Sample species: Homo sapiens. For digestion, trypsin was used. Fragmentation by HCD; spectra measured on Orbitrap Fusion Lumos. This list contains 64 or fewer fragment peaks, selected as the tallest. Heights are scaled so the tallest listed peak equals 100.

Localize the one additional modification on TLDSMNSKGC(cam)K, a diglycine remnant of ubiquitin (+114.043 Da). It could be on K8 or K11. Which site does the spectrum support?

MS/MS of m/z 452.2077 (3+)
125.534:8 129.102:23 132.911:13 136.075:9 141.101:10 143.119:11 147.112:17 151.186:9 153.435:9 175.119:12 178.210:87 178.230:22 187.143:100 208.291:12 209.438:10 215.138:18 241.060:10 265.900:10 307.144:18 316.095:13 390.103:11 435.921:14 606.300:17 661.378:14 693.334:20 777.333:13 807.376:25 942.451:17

K8 is the modified position, so the peptide reads TLDSMNSK(gg)GC(cam)K. y1 at 147.112 and y2 at 307.144 will fit K8 but will not fit K11.

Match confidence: very strong, 98%
Fragment matches:
129.102: y1-H2O
147.112: y1
187.143: a2
215.138: b2
307.144: y2
606.300: y4
693.334: y5
807.376: y6